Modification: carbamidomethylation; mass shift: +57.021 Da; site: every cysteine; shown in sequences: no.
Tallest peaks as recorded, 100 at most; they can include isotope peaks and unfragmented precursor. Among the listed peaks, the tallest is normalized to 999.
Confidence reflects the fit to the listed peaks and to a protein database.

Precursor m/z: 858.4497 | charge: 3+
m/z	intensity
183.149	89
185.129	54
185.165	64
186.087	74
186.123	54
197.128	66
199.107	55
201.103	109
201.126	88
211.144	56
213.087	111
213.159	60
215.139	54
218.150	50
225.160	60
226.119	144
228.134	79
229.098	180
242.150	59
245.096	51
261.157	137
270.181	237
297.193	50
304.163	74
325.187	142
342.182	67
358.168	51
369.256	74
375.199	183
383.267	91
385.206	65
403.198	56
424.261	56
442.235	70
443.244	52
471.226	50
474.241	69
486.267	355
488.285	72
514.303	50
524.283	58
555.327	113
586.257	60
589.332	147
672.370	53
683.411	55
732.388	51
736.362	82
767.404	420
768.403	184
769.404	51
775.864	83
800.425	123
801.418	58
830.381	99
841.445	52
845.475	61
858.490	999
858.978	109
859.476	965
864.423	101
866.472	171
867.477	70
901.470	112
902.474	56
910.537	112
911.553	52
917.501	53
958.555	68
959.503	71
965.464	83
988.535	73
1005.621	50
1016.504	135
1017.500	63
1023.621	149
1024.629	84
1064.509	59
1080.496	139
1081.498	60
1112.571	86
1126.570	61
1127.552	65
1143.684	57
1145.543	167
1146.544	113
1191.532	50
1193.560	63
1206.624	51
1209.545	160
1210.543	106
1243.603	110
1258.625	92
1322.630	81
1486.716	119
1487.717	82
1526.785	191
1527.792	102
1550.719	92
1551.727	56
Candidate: IGVLVGSGIGGLPMIEDTQM(+15.99)TLAER, probability 99%
PTMs: oxidation on M20
Elemental formula: C110H189N29O37S2
Calculated monoisotopic mass: 2572.3241 Da
Mass error: +1.2 ppm
Explained intensity: 36%
Backbone bonds with an ion: 15 of 24
Organism: Cupriavidus metallidurans
What each peak is:
m/z 270.181: b3
m/z 375.199: y3
m/z 1145.543: y10-CH4SO
m/z 1209.545: y10
m/z 1023.621: b12
m/z 589.332: y5
m/z 325.187: int. GGLP
m/z 1080.496: y9
m/z 1016.504: y9-CH4SO
m/z 800.425: y7-CH4SO
m/z 1486.716: y13-CH4SO
m/z 1146.544: y10-CH4SO M+1
m/z 910.537: b11
m/z 901.470: y8-CH4SO
m/z 1210.543: y10 M+1
m/z 864.423: y7
m/z 1550.719: y13
m/z 1258.625: y11-CH4SO
m/z 383.267: b4
m/z 1024.629: b12 M+1
m/z 775.864: y13++
m/z 965.464: y8
m/z 1487.717: y13-CH4SO M+1
m/z 736.362: y6
m/z 1322.630: y11
m/z 228.134: int. GIG
m/z 304.163: y2
m/z 488.285: y4
m/z 474.241: y8-H2O++
m/z 342.182: int. LPM
m/z 1017.500: y9-CH4SO M+1
m/z 586.257: int. PMIED
m/z 1081.498: y9 M+1
m/z 902.474: y8-CH4SO M+1
m/z 1551.727: y13 M+1
m/z 683.411: b8
m/z 672.370: y6-CH4SO
m/z 358.168: y3-NH3
m/z 471.226: int. PMIE
m/z 1005.621: b12-H2O
m/z 1191.532: y10-H2O

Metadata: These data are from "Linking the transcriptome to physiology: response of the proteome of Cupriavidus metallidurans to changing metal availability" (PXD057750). The sample under study is from Cupriavidus metallidurans CH34. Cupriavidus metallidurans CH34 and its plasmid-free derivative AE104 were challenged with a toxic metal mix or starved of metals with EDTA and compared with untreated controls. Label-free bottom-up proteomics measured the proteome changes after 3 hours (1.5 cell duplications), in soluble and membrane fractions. Experimental condition: medium: Tris-buffered mineral salt medium with sodium gluconate. Protein digestion was performed with trypsin. Spectra from Orbitrap Exploris 480, fragmentation method HCD.